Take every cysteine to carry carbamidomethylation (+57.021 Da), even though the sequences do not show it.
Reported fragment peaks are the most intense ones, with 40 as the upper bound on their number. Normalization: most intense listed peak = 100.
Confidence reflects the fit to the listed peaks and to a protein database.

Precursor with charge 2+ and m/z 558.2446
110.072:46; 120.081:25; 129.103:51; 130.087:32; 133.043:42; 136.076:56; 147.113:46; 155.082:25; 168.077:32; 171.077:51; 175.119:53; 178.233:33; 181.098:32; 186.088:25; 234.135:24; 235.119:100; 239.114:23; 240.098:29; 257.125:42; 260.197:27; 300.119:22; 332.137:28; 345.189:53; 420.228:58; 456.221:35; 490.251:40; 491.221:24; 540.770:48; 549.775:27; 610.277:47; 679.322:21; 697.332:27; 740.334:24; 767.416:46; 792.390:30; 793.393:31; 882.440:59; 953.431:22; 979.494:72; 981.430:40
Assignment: YCNLMMQR
How sure: 90%
PTMs: only the fixed ones
Elemental formula: C45H74N14O13S3
Theoretical neutral mass: 1114.4722 Da
Explained intensity: 12%
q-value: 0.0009
Protein: Ribonuclease 4 (RNASE4, P34096)
Position in protein: 52-59
Protein's organism: Homo sapiens
Observed mass: 1114.475 Da
Residues whose order the peaks leave open: Y1-C2, N3-Q7
Ion assignments:
133.04,Imm-C(cam)
136.08,Imm-Y
175.12,y1
792.39,y6

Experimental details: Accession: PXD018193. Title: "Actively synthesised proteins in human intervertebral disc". The analysed material came from Homo sapiens. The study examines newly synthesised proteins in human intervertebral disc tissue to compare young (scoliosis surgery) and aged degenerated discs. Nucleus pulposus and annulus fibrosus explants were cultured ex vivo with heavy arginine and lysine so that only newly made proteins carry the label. Conditions of this sample: material: nucleus pulposus; clinical group: adolescent idiopathic scoliosis (young, non-degenerated); treatment: ex vivo explant culture with heavy arginine and lysine in hypoxia (1% oxygen); time: 7 days; medium: arginine- and lysine-free alpha-MEM with 10% dialysed FBS, Arg6 and Lys4. For digestion, trypsin was used. Setup: Orbitrap Fusion Lumos, HCD.